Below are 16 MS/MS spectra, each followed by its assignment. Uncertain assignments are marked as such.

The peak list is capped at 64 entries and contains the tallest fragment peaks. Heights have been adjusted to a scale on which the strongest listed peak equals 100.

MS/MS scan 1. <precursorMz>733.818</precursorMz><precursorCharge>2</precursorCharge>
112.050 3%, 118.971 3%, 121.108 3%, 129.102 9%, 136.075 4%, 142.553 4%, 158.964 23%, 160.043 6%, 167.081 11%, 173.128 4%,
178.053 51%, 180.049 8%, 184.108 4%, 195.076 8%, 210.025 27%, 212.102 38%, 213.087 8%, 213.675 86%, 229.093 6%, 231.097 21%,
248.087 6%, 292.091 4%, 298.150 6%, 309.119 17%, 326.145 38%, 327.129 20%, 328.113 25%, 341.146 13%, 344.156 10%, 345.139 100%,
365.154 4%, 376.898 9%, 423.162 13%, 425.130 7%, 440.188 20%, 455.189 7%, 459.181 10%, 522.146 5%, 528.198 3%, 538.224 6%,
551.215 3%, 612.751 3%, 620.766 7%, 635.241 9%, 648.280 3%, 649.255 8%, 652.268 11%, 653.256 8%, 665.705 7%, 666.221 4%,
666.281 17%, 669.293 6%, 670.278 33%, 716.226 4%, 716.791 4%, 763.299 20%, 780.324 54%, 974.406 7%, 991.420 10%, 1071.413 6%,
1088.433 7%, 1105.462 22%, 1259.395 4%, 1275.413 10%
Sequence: unknown

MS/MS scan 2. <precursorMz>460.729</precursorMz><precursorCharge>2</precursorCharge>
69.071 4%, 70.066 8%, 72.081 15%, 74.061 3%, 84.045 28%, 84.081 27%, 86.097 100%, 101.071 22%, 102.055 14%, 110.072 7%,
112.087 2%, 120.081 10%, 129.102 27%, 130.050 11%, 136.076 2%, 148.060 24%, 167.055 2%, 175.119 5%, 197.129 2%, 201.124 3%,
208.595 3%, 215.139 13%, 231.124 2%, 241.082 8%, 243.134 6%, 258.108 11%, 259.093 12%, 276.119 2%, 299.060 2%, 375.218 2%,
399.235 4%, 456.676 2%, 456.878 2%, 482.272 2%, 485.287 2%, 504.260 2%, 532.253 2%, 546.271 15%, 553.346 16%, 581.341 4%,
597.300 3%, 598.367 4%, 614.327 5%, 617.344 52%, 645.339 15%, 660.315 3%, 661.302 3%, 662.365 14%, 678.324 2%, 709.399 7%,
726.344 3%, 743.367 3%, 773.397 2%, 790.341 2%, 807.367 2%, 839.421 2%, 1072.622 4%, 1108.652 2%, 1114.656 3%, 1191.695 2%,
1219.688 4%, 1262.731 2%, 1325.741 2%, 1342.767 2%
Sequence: IERM(+15.99)VQE - 95%
Theoretical neutral mass: 919.4433 Da
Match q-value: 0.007
Labelled peaks: L/I immonium 86.097; a_5+ 617.344; E-H2O immonium 84.045; y_1+ 148.060; Q immonium 101.071; b_4+ 546.271; V immonium 72.081; b_5+ 645.339; E immonium 102.055; a_2+ 215.139; y_2-NH3+ 259.093; y_2-H2O+ 258.108; y_1-H2O+ 130.050; b_6-CH4SO+ 709.399; b_2+ 243.134; y_5-CH4SO+ 614.327; b_5-CH4SO+ 581.341; b_3+ 399.235; y_5-H2O+ 660.315; y_6-CH4SO+ 743.367; y_5-NH3+ 661.302; y_6-NH3+ 790.341; R-NH3 immonium 112.087; y_5+ 678.324; b_4-CH4SO+ 482.272; b_6+ 773.397; y_2+ 276.119; y_6+ 807.367; int. ERM(+15.99)V 532.253

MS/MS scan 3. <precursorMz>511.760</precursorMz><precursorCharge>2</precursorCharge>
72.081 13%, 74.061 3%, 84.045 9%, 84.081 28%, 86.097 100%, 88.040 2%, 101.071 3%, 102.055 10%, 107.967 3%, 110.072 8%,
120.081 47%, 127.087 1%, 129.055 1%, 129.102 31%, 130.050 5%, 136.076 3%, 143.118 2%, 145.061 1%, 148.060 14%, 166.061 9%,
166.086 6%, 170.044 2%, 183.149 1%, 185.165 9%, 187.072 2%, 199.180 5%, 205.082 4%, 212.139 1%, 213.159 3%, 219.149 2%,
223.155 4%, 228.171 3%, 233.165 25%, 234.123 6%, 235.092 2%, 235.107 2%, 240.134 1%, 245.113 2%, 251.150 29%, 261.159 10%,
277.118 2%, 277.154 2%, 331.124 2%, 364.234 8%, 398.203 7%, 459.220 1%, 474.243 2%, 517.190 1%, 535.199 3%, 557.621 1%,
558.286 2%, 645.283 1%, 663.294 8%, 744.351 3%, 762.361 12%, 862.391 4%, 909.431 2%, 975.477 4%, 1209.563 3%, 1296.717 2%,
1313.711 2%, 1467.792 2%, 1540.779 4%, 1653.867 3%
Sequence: LFVKAGSDGE - 98%
Theoretical neutral mass: 1021.5080 Da
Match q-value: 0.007
Labelled peaks: L/I immonium 86.097; F immonium 120.081; K-NH3 immonium 84.081; a_2+ 233.165; y_1+ 148.060; V immonium 72.081; y_8+ 762.361; b_2+ 261.159; E immonium 102.055; E-H2O immonium 84.045; y_7+ 663.294; y_1-H2O+ 130.050; y_2+ 205.082; y_8-H2O+ 744.351; int. VK 228.171; y_6+ 535.199; y_9+ 909.431; y_2-H2O+ 187.072; D immonium 88.040; int. AGSD 331.124; y_7-H2O+ 645.283; y_6-H2O+ 517.190; int. GS 145.061

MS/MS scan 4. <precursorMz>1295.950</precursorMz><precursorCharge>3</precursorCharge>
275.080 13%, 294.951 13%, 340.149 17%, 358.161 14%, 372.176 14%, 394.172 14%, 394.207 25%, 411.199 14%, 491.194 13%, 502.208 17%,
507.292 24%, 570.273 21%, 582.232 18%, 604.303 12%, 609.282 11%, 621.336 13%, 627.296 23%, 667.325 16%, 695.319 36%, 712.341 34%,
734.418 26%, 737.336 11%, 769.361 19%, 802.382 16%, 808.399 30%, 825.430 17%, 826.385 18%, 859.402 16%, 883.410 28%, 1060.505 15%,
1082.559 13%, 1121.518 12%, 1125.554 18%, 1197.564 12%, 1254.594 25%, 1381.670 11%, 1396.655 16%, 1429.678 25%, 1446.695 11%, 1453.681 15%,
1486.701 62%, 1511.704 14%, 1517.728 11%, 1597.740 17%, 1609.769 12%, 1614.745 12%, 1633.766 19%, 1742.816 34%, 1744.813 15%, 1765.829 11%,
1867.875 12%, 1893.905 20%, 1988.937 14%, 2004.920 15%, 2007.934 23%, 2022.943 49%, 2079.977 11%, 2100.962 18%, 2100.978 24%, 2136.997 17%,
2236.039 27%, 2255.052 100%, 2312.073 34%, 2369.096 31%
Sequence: none found

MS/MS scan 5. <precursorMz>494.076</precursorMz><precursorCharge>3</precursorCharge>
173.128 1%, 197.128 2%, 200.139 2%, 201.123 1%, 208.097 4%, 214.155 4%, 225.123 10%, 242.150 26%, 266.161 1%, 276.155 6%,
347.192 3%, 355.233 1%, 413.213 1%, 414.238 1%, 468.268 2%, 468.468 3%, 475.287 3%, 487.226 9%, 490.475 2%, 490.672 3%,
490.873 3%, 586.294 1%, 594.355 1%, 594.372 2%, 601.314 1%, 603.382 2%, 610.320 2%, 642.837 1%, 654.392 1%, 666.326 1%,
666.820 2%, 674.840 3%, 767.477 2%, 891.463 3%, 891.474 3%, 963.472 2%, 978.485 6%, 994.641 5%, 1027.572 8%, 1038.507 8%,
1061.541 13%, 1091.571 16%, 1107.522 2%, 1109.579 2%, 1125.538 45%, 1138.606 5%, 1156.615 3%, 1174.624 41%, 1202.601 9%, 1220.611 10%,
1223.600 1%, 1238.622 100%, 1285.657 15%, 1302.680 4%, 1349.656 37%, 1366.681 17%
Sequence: unidentified

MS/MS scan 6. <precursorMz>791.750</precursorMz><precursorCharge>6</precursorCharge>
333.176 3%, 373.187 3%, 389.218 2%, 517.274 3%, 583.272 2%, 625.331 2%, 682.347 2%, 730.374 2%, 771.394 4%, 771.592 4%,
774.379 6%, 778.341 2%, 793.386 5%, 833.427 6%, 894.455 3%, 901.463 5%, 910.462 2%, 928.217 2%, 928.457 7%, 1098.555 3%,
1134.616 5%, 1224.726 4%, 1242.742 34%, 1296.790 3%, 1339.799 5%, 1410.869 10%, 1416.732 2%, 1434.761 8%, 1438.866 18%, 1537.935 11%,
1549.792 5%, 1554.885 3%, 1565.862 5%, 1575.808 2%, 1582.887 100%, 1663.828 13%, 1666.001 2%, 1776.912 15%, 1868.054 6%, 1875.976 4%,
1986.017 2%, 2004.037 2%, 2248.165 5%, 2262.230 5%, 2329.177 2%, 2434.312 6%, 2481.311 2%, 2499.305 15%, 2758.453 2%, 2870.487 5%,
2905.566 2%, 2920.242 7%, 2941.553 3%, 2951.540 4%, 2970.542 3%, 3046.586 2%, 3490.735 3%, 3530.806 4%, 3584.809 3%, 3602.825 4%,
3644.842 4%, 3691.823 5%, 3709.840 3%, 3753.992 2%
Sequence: no confident match

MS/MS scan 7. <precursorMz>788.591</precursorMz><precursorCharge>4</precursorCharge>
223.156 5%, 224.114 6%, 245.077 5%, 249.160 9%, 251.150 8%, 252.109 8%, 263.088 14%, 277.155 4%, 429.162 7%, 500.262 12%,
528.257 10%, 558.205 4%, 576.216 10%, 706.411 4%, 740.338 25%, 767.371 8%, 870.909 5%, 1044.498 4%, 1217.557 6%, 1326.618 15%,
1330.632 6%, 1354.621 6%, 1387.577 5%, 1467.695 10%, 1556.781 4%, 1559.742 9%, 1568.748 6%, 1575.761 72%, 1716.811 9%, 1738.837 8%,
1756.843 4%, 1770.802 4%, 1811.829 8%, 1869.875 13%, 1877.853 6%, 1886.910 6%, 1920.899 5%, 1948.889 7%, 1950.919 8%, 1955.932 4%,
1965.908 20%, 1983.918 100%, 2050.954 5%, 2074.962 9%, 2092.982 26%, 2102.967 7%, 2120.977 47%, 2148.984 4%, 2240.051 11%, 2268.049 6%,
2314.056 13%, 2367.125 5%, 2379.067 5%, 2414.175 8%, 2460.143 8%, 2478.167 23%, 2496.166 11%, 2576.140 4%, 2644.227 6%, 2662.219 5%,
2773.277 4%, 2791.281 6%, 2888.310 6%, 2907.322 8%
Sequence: LYNHPDVRAFLQM(+15.99)DS(+79.97)PKHQSDPSEDE - 65% or LYNHPDVRAFLQM(+15.99)DSPKHQS(+79.97)DPSEDE - 20%
Source protein: Serine/threonine-protein kinase Sgk3 (SGK3, Q96BR1)
Residues: 107-132
Labelled peaks (top candidate): b_6+ 740.338; b_21-H3PO4+ 2478.167; y_2+ 263.088; y_20-H3PO4+ 2314.056; a_4+ 500.262; b_4+ 528.257; y_5+ 576.216; a_2+ 249.160; b_14+ 1716.811; b_24-H3PO4+ 2791.281; y_2-H2O+ 245.077; b_21+ 2576.140; y_5-H2O+ 558.205; b_2+ 277.155

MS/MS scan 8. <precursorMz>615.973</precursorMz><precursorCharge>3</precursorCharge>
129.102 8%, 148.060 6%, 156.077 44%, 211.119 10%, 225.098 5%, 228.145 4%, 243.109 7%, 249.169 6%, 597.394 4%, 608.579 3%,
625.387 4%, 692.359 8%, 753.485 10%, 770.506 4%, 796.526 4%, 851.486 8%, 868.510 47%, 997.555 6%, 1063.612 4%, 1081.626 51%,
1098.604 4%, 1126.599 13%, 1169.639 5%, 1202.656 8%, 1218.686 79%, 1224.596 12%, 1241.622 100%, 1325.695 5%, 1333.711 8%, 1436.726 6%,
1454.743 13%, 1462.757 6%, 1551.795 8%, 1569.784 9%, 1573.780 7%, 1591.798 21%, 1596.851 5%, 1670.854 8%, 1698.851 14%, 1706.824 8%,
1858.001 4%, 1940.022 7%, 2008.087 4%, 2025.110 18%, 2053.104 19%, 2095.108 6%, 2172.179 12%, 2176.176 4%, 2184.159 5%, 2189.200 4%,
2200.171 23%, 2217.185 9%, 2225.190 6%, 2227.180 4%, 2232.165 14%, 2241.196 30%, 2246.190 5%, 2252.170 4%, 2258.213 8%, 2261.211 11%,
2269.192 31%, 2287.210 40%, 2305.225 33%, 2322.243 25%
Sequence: none found

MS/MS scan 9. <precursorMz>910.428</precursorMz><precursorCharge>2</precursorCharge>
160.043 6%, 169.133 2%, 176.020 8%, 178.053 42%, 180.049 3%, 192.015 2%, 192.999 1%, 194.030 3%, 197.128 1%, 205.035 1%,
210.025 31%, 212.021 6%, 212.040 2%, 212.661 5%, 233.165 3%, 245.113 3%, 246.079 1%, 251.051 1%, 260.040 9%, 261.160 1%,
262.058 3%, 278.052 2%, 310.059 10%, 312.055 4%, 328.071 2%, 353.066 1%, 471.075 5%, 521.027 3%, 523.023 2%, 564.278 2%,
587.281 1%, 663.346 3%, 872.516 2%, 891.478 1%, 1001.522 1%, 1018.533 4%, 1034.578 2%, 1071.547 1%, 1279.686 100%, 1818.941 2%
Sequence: not identified

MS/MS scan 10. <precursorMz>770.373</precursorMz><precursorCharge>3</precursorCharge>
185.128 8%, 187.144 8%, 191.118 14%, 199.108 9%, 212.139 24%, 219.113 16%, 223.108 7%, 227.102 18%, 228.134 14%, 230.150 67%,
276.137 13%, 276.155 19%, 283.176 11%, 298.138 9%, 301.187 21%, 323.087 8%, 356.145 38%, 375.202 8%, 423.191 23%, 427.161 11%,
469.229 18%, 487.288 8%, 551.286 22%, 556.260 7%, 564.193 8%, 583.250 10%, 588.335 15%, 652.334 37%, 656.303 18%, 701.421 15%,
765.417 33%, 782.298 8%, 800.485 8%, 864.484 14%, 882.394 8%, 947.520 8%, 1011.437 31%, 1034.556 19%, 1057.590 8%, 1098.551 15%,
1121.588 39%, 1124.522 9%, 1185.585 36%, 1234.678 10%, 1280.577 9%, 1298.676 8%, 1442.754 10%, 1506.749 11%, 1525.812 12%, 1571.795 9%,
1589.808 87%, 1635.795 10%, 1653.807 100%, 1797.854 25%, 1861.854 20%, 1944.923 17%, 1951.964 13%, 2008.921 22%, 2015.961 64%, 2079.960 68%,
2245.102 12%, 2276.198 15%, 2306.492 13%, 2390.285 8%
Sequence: none found

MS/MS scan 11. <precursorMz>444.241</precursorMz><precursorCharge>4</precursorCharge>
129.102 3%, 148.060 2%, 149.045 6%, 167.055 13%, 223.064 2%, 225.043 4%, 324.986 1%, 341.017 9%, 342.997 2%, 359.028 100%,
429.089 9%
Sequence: KIADPTLAEM(+15.99)GKNLKE - 45%
Labelled peaks: y_1+ 148.060

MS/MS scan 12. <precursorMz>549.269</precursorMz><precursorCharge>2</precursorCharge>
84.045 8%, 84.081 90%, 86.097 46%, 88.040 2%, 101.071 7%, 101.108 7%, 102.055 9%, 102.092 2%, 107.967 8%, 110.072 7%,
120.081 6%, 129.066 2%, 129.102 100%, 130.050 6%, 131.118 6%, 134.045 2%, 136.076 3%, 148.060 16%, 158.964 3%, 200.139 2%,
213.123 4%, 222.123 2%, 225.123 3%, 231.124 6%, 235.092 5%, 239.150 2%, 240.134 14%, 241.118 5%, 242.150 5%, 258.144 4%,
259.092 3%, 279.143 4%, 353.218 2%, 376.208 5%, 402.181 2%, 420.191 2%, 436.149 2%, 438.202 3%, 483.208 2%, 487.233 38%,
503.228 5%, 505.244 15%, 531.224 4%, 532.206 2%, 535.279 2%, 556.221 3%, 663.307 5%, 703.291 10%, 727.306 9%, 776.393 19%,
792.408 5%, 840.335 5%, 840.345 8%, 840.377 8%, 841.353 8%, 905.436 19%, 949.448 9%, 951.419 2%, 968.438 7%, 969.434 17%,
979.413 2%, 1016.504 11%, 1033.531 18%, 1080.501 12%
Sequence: KELFREM(+15.99)E - 95%
Theoretical neutral mass: 1096.5223 Da
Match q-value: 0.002
Source protein: Secernin-3 (SCRN3, Q0VDG4)
Residues: 379-386
Labelled peaks: K-NH3 immonium 84.081; L/I immonium 86.097; y_7-CH4SO+ 905.436; y_6-CH4SO+ 776.393; y_7+ 969.434; y_1+ 148.060; b_2-H2O+ 240.134; y_5+ 727.306; E immonium 102.055; E-H2O immonium 84.045; a_1+ 101.108; F immonium 120.081; y_1-H2O+ 130.050; b_2-NH3+ 241.118; y_5-CH4SO+ 663.307; b_2+ 258.144; y_7-H2O+ 951.419; b_3-H2O+ 353.218

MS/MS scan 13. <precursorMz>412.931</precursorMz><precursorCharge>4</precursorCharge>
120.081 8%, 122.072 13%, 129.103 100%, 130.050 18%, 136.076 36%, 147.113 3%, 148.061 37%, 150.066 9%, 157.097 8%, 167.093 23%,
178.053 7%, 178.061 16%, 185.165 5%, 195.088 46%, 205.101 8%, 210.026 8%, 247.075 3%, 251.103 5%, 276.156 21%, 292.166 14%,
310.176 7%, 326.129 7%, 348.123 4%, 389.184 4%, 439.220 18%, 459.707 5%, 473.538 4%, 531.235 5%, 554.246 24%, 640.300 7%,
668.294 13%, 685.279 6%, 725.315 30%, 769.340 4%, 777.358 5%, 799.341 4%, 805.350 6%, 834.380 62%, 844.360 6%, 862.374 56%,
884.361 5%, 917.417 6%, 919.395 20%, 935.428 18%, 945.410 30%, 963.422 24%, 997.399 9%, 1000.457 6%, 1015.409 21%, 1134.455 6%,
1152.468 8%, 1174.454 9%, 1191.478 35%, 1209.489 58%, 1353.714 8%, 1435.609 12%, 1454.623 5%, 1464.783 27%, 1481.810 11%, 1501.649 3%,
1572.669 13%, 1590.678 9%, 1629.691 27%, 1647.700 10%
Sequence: no confident match

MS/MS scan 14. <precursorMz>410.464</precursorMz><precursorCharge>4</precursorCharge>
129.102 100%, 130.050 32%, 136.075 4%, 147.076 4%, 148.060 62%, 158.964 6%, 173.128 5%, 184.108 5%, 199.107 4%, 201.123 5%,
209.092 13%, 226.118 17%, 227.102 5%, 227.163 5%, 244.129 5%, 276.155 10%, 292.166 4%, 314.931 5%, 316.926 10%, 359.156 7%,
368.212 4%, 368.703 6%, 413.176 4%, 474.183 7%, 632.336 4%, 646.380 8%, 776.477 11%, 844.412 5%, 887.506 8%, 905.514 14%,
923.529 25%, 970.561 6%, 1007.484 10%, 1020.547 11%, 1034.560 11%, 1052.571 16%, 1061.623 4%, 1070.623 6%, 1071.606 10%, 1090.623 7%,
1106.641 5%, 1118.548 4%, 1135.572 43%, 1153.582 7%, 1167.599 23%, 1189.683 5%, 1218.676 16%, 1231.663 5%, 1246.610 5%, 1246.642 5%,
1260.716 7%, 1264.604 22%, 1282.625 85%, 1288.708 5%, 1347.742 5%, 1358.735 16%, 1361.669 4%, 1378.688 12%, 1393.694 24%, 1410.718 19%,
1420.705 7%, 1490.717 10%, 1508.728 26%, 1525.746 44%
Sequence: LDKDDESLRKYKE - 99%
Theoretical neutral mass: 1637.8261 Da
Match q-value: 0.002
Source protein: Rho GDP-dissociation inhibitor 1 (ARHGDIA, P52565)
Residues: 41-53
Labelled peaks: y_10+ 1282.625; y_1+ 148.060; y_12+ 1525.746; y_1-H2O+ 130.050; y_12-NH3+ 1508.728; y_7+ 923.529; y_11-NH3+ 1393.694; y_9+ 1167.599; y_10-H2O+ 1264.604; y_11+ 1410.718; y_8+ 1052.571; y_7-H2O+ 905.514; y_8-H2O+ 1034.560; y_2+ 276.155; int. DKD 359.156; int. DKDD 474.183; a_2+ 201.123; int. DK 244.129; Y immonium 136.075; int. KY 292.166

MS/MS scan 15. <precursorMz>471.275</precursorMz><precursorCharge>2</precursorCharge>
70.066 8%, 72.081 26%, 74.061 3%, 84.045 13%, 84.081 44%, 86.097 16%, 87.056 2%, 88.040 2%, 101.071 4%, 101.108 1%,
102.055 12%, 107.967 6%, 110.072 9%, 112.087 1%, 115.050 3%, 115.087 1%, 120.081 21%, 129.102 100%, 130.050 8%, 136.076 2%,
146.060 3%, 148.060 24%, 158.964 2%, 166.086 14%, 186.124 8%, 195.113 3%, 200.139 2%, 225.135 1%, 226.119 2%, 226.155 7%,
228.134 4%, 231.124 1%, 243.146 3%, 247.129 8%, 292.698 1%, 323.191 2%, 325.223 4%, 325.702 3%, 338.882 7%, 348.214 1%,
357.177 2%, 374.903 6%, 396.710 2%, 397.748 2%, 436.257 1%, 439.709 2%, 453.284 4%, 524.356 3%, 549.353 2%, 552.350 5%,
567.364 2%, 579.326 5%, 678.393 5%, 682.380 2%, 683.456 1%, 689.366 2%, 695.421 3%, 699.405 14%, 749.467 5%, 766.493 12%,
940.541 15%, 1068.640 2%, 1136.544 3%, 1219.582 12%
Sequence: GGKPKVQVE - 90%
Theoretical neutral mass: 940.5342 Da
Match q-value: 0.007
Source protein: Heat shock-related 70 kDa protein 2 (HSPA2, P54652)
Residues: 99-107
Labelled peaks: K-NH3 immonium 84.081; V immonium 72.081; y_1+ 148.060; y_6+ 699.405; E-H2O immonium 84.045; E immonium 102.055; y_2+ 247.129; y_1-H2O+ 130.050; P immonium 70.066; int. PKVQV 552.350; b_7-NH3+ 678.393; Q immonium 101.071; int. PKVQ 453.284; int. PKV 325.223; b_7+ 695.421; b_2+ 115.050; b_3+ 243.146; a_2+ 87.056; b_6+ 567.364; b_3-NH3+ 226.119; y_3-H2O+ 357.177; y_6-NH3+ 682.380; b_6-H2O+ 549.353; b_8++ 397.748; b_3-H2O+ 225.135; K immonium 101.108; b_7++ 348.214

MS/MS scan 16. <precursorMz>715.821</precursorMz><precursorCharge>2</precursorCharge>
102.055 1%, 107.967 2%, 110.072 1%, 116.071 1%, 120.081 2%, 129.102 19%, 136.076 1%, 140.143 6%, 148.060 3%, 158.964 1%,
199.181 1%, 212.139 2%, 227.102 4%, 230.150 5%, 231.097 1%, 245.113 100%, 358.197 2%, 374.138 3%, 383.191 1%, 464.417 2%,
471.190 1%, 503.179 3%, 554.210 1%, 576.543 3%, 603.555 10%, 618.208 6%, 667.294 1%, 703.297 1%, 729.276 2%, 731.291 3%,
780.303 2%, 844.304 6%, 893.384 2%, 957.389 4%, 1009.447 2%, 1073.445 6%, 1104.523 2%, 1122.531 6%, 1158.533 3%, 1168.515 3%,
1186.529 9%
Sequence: TKPEPM(+15.99)EEDLPE - 90%
Theoretical neutral mass: 1429.6283 Da
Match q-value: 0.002
Source protein: Stress-induced-phosphoprotein 1 (STIP1, P31948)
Residues: 209-220
Labelled peaks: y_2+ 245.113; b_10+ 1186.529; b_10-CH4SO+ 1122.531; b_9+ 1073.445; int. PM(+15.99)EED 618.208; b_2+ 230.150; y_8-H2O+ 957.389; y_2-H2O+ 227.102; int. EPM(+15.99)E 503.179; int. PM(+15.99)EEDL 731.291; a_10+ 1158.533; y_1+ 148.060; int. EPM(+15.99) 374.138; b_10-H2O+ 1168.515; int. PEPM(+15.99)EE 729.276; b_2-H2O+ 212.139; b_9-CH4SO+ 1009.447; y_3+ 358.197; int. PEPM(+15.99) 471.190; E immonium 102.055

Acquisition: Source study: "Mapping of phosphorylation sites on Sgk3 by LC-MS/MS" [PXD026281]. The sample derives from Homo sapiens. The sample was digested using Glu-C. The data come from Q Exactive. Peaks come from MaxQuant's processed lists, in which most multiply charged fragments are given as 1+.